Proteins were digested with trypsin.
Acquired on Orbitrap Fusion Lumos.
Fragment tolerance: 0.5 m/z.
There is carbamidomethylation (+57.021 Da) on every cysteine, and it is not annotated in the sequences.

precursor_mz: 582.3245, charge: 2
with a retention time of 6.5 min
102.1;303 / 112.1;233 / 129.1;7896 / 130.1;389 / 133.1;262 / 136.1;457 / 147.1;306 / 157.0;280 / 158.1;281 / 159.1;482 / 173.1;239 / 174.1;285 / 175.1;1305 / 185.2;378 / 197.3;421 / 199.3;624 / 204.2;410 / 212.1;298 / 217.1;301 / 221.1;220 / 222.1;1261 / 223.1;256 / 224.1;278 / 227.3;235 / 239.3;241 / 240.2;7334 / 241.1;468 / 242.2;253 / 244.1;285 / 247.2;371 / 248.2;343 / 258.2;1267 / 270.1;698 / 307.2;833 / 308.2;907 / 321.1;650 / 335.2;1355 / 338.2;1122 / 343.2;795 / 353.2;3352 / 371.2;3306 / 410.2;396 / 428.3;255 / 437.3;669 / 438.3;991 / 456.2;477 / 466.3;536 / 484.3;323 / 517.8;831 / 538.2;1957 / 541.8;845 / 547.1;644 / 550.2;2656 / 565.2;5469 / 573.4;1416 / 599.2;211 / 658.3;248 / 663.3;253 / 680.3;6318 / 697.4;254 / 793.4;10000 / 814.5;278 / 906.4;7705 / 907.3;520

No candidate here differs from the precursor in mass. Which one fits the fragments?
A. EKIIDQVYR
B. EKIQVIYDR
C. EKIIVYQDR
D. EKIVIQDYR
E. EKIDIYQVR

Candidate A: EKIIDQVYR.

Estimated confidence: near certain, 99%
Marked peaks: a1 102.1; immonium Y 136.1; y1-H2O 157.0; y1-NH3 158.1; y1 175.1; b2-H2O 240.2; b2 258.2; y2-NH3 321.1; y2 338.2; a3 343.2; b3-H2O 353.2; b3 371.2; y3 437.3; b4-H2O 466.3; b4 484.3; y8^2 517.8; y4 565.2; prec-H2O^2 573.4; y5-NH3 663.3; y5 680.3; y6 793.4; y7 906.4; y7 iso1 907.3